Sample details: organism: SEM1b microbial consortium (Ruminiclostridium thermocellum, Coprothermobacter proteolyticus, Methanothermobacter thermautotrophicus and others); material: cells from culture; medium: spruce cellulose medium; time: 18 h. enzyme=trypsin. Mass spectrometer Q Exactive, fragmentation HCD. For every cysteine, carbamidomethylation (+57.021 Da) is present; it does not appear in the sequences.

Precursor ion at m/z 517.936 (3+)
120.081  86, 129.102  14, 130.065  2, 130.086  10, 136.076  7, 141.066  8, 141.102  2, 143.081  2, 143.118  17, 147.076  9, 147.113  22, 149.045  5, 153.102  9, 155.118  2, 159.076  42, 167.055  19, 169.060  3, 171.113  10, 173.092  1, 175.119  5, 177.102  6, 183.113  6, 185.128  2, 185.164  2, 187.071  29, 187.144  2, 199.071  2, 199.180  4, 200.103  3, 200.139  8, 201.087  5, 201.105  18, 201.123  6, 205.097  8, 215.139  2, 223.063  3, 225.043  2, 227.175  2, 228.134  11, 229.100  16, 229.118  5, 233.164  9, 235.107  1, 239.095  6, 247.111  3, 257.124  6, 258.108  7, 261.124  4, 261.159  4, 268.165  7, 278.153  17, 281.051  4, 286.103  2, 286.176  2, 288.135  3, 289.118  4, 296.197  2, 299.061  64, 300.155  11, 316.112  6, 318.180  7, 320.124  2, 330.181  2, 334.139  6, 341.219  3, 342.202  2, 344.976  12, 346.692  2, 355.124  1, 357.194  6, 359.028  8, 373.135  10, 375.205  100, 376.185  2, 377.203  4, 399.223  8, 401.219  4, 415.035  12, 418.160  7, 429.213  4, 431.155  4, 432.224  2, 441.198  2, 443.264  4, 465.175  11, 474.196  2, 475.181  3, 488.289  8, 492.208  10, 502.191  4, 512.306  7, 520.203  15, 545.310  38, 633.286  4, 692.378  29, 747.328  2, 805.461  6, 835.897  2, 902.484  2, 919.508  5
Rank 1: DAEGFINLFGLPMK, high, 99%
Elemental formula: C72H110N16O20S | Monoisotopic mass: 1550.7803 Da | Cleavages seen: 12 of 13 | Organism: Acetivibrio thermocellus | Observed mass: 1550.786 Da
Annotation: 147.113 [y1], 278.153 [y2], 375.205 [y3], 488.289 [y4], 545.310 [y5], 692.378 [y6], 346.692 [y6²⁺], 805.461 [y7], 919.508 [y8], 187.071 [b2], 316.112 [b3], 373.135 [b4], 520.203 [b5], 633.286 [b6], 747.328 [b7], 129.102 [y1-H2O], 130.086 [y1-NH3], 261.124 [y2-NH3], 357.194 [y3-H2O], 902.484 [y8-NH3], 169.060 [b2-H2O], 355.124 [b4-H2O], 502.191 [b5-H2O], 159.076 [a2], 492.208 [a5], 143.118 [internal GL-CO], 171.113 [internal GL], 173.092 [internal AE-CO], 177.102 [internal GF-CO], 200.139 [internal IN-CO], 201.087 [internal AE], 201.105 [internal PM-CO], 205.097 [internal GF], 228.134 [internal IN], 229.100 [internal PM], 233.164 [internal FI-CO], 258.108 [internal AEG], 261.159 [internal FI], 268.165 [internal GLP], 318.180 [internal GFI], 334.139 [internal EGF], 341.219 [internal INL], 432.224 [internal GFIN], 120.081 [imm F]